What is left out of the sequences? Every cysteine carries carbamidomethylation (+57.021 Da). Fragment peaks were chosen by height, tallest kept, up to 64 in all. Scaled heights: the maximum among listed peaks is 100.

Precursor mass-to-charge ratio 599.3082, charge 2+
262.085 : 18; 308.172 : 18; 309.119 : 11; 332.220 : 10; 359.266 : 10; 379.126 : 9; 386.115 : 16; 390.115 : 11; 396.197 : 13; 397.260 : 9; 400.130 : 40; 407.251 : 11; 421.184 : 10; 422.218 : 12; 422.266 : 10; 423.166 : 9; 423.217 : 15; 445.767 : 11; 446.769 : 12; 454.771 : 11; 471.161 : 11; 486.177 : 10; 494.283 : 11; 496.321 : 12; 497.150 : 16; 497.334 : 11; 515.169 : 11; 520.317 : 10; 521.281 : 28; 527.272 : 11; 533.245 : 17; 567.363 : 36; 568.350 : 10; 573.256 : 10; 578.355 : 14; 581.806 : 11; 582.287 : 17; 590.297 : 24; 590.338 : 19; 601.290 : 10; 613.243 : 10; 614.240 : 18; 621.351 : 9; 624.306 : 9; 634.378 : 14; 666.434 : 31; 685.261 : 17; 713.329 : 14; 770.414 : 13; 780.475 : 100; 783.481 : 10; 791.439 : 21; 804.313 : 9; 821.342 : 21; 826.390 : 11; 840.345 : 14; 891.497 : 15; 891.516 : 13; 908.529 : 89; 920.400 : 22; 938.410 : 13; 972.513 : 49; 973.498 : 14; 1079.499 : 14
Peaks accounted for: 359.266 is y3 | 496.321 is y4 | 567.363 is y5 | 666.434 is y6 | 780.475 is y7 | 908.529 is y8 | 454.771 is y8^2 | 938.410 is b8 | 891.497 is y8-17 | 400.130 is b3-18 | 613.243 is b5-18 | 685.261 is b6-17 | 821.342 is b7-18 | 920.400 is b8-18 | 262.085 is a2 | 590.297 is p-18^2 | 308.172 is VAH internal | 422.218 is NVAH internal
Best match: ECQNVAHVIK
Confidence: 99%
Mods: only the fixed ones | Chemical formula: C50H84N16O16S | Bond coverage: 7 of 9 | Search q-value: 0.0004 | Precursor neutral mass: 1196.602 Da

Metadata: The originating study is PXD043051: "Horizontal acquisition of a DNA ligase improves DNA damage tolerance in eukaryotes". Sample organism: Adineta vaga. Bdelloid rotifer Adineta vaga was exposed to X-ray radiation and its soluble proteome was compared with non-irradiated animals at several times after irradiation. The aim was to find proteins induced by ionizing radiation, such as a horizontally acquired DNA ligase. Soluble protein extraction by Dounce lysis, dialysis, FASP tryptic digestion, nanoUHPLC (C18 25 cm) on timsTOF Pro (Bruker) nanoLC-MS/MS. Protease: trypsin. The measurements were made on timsTOF Pro.